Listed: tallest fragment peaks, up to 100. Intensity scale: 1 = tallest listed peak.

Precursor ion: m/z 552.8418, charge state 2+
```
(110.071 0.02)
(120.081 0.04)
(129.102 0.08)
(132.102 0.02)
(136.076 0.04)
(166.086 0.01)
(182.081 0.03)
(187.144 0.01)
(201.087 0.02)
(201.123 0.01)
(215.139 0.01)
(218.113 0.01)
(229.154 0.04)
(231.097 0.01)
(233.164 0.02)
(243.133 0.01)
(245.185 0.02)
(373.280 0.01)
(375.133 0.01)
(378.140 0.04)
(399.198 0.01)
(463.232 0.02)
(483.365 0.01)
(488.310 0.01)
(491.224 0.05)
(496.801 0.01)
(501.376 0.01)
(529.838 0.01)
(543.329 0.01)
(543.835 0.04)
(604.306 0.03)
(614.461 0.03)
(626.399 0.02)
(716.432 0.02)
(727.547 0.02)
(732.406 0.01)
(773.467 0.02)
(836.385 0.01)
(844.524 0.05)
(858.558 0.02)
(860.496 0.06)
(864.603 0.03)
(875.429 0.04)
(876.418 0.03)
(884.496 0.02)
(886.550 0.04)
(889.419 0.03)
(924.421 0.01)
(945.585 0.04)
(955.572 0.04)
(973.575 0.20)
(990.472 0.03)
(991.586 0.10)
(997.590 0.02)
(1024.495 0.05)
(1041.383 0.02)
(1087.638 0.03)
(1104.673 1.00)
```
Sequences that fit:
1. [-17.0265]-QEHIIKKLI (secure, 99%)
Mass error: -1.1 ppm; Intensity explained: 63%; Bond coverage: 7 of 8; Protein: Coiled-coil domain-containing protein 186 (CCDC186, Q7Z3E2); Neutral mass: 1103.669 Da
Assignments:
parent	1104.673
b8	973.575
b7	860.496
b4	491.224
b8-H2O	955.572
parent-H2O 2+	543.835
b3	378.140
a8	945.585
y7	864.603
y5	614.461
b5	604.306
y2	245.185
a4	463.232
imm H	110.071
y1	132.102
y6	727.547
y4	501.376
b6	732.406
y4-H2O	483.365
y3	373.280

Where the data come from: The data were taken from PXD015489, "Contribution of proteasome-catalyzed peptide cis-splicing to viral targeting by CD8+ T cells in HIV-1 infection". Species: Homo sapiens. The sample: strain: C8166; material: T cell line cells; treatment: uninfected; extract: HLA class I-bound peptides (W6/32 immunoprecipitation). Digestion: none; peptides measured without protease treatment. Measured on Orbitrap Fusion Lumos.